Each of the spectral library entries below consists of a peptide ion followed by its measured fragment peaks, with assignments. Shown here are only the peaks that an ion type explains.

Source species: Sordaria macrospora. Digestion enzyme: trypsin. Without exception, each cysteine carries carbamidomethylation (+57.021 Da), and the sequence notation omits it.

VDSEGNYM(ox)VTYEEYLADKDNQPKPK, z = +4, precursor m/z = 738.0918
> 203.066 / 26 [int(DS)]
> 215.102 / 276 [b2]
> 217.082 / 108 [int(SE)]
> 219.116 / 38 [int(M(ox)V-CO)]
> 226.120 / 75 [int(QP)]
> 226.155 / 248 [y2-H2O]
> 237.123 / 54 [int(TY-CO)]
> 244.131 / 50 [int(DK)]
> 244.165 / 328 [y2]
> 247.108 / 35 [int(M(ox)V)]
> 259.094 / 47 [int(EE)]
> 265.120 / 164 [int(TY)]
> 277.152 / 23 [int(YL)]
> 293.113 / 122 [int(YE)]
> 302.135 / 26 [b3]
> 311.106 / 31 [int(YM(ox))]
> 404.143 / 33 [int(YEE-H2O)]
> 413.165 / 36 [b4-H2O]
> 422.158 / 62 [int(YEE)]
> 469.312 / 124 [y4]
> 477.771 / 43 [y8 2+]
> 584.234 / 59 [b6-H2O]
> 602.244 / 49 [b6]
> 711.410 / 120 [y6]
> 748.278 / 58 [b7-NH3]
> 765.299 / 155 [b7]
> 826.431 / 62 [y7]
> 829.412 / 22 [y14-NH3 2+]
> 895.320 / 52 [b8-NH3]
> 912.335 / 78 [b8]
> 954.525 / 142 [y8]
> 1019.509 / 89 [y17 2+]
> 1069.549 / 162 [y9]
> 1140.595 / 380 [y10]
> 1253.681 / 94 [y11]
> 1416.751 / 119 [y12]
> 1545.786 / 389 [y13]
> 1656.813 / 117 [y14-H2O]
> 1674.824 / 471 [y14]
> 1837.892 / 719 [y15]
> 1938.936 / 999 [y16]
> 2019.986 / 120 [y17-H2O]
Match confidence: near certain, 99%

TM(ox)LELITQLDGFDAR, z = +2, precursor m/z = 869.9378
> 175.118 / 46 [y1]
> 185.092 / 33 [b2-CH4SO]
> 215.139 / 13 [int(IT)]
> 231.079 / 32 [b2-H2O]
> 233.131 / 12 [int(M(ox)L-CO)]
> 243.135 / 64 [int(LE)]
> 246.156 / 383 [y2]
> 249.090 / 409 [b2]
> 261.127 / 43 [int(M(ox)L)]
> 298.175 / 47 [b3-CH4SO]
> 334.181 / 15 [a3]
> 344.162 / 45 [b3-H2O]
> 356.219 / 74 [int(LEL)]
> 361.181 / 46 [y3]
> 362.174 / 218 [b3]
> 390.169 / 54 [int(M(ox)LE)]
> 427.218 / 20 [b4-CH4SO]
> 463.219 / 49 [a4]
> 473.207 / 84 [b4-H2O]
> 491.217 / 276 [b4]
> 503.254 / 34 [int(M(ox)LEL)]
> 540.302 / 62 [b5-CH4SO]
> 559.279 / 34 [y10-H2O 2+]
> 565.273 / 413 [y5]
> 568.284 / 12 [y10 2+]
> 576.307 / 64 [a5]
> 586.288 / 96 [b5-H2O]
> 604.299 / 185 [b5]
> 653.384 / 34 [b6-CH4SO]
> 680.298 / 178 [y6]
> 689.389 / 16 [a6]
> 699.374 / 41 [b6-H2O]
> 717.383 / 45 [b6]
> 793.384 / 220 [y7]
> 903.428 / 22 [y8-H2O]
> 904.405 / 44 [y8-NH3]
> 921.444 / 162 [y8]
> 1022.489 / 999 [y9]
> 1117.553 / 20 [y10-H2O]
> 1118.541 / 14 [y10-NH3]
> 1135.576 / 610 [y10]
> 1230.637 / 13 [y11-H2O]
> 1248.651 / 457 [y11]
> 1377.704 / 272 [y12]
> 1490.782 / 316 [y13]
Match confidence: near certain, 99%

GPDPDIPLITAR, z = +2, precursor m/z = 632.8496
> 127.087 / 165 [a2]
> 155.081 / 158 [b2]
> 175.119 / 36 [y1]
> 185.092 / 24 [int(PD-CO)]
> 211.143 / 18 [int(IP)]
> 213.087 / 297 [int(PD)]
> 252.098 / 21 [b3-H2O]
> 270.108 / 266 [b3]
> 326.171 / 93 [int(PDI)]
> 328.115 / 35 [int(DPD)]
> 347.203 / 33 [y3]
> 425.167 / 12 [int(PDPD)]
> 460.289 / 34 [y4]
> 464.176 / 22 [b5-H2O]
> 482.188 / 30 [b5]
> 498.297 / 62 [y9 2+]
> 567.276 / 41 [a6]
> 573.375 / 28 [y5]
> 595.271 / 93 [b6]
> 653.393 / 15 [y6-NH3]
> 670.425 / 999 [y6]
> 783.507 / 207 [y7]
> 898.536 / 100 [y8]
> 995.587 / 479 [y9]
> 1110.617 / 102 [y10]
Match confidence: near certain, 99%

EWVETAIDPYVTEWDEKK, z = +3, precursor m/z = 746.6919
> 157.133 / 42 [int(AI-CO)]
> 159.091 / 40 [immonium W]
> 173.092 / 91 [int(TA)]
> 185.092 / 30 [int(DP-CO)]
> 185.128 / 40 [int(AI)]
> 201.123 / 75 [int(VT)]
> 213.087 / 80 [int(DP)]
> 229.118 / 170 [int(VE)]
> 231.096 / 27 [int(ET)]
> 233.128 / 87 [int(PY-CO)]
> 261.124 / 76 [int(PY)]
> 275.208 / 57 [y2]
> 284.124 / 87 [int(ETA-H2O)]
> 286.174 / 17 [int(TAI)]
> 288.134 / 251 [a2]
> 298.118 / 313 [b2-H2O]
> 300.155 / 58 [int(AID)]
> 302.136 / 94 [int(ETA)]
> 312.153 / 50 [int(VET-H2O)]
> 316.129 / 206 [b2]
> 330.166 / 50 [int(VET)]
> 360.190 / 44 [int(PYV)]
> 376.149 / 56 [int(DPY)]
> 386.239 / 17 [y3-H2O]
> 387.223 / 16 [y3-NH3]
> 397.186 / 108 [b3-H2O]
> 401.203 / 108 [int(VETA)]
> 404.251 / 24 [y3]
> 461.237 / 14 [int(PYVT)]
> 475.217 / 21 [int(DPYV)]
> 516.245 / 13 [int(WVET)]
> 519.271 / 53 [y4]
> 627.273 / 13 [b5-H2O]
> 705.353 / 168 [y5]
> 834.398 / 95 [y6]
> 935.445 / 409 [y7]
> 1034.513 / 208 [y8]
> 1197.578 / 71 [y9]
> 1277.596 / 21 [y10-NH3]
> 1294.635 / 999 [y10]
> 1392.637 / 29 [y11-NH3]
> 1409.670 / 190 [y11]
Match confidence: near certain, 99%

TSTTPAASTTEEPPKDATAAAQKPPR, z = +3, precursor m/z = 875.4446
> 189.087 / 192 [b2]
> 240.134 / 116 [int(PAA)]
> 272.123 / 287 [b3-H2O]
> 323.208 / 23 [int(PPK)]
> 327.165 / 58 [int(PAAS)]
> 369.224 / 221 [y3]
> 373.171 / 490 [b4-H2O]
> 391.182 / 58 [b4]
> 428.210 / 29 [int(PAAST)]
> 497.318 / 29 [y4]
> 612.292 / 29 [b7-H2O]
> 696.414 / 32 [y6]
> 767.447 / 34 [y7]
> 780.417 / 52 [y15-NH3 2+]
> 838.490 / 40 [y8]
> 939.546 / 66 [y9]
> 954.483 / 37 [y18 2+]
> 998.004 / 47 [y19 2+]
> 1010.570 / 181 [y10]
> 1033.517 / 39 [y20 2+]
> 1069.046 / 61 [y21 2+]
> 1109.065 / 134 [y22-NH3 2+]
> 1117.589 / 573 [y22 2+]
> 1125.597 / 58 [y11]
> 1225.603 / 38 [b25 2+]
> 1350.729 / 139 [y13]
> 1447.808 / 961 [y14]
> 1576.817 / 60 [y15]
> 2234.139 / 999 [y22]
Match confidence: near certain, 99%

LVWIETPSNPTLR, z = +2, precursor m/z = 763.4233
> 159.092 / 618 [immonium W]
> 175.119 / 48 [y1]
> 185.165 / 151 [a2]
> 213.160 / 155 [b2]
> 243.134 / 13 [int(IE)]
> 272.175 / 336 [int(WI-CO)]
> 286.154 / 49 [int(VW)]
> 300.170 / 134 [int(WI)]
> 392.718 / 11 [y7 2+]
> 399.238 / 281 [b3]
> 429.215 / 77 [int(WIE)]
> 469.280 / 12 [y4-NH3]
> 484.327 / 26 [a4]
> 486.304 / 102 [y4]
> 512.324 / 52 [b4]
> 600.346 / 31 [y5]
> 767.400 / 18 [y7-NH3]
> 784.428 / 924 [y7]
> 867.474 / 19 [y8-H2O]
> 868.454 / 11 [y8-NH3]
> 885.478 / 548 [y8]
> 996.516 / 164 [y9-H2O]
> 1014.522 / 999 [y9]
> 1127.605 / 420 [y10]
> 1313.678 / 192 [y11]
Match confidence: near certain, 99%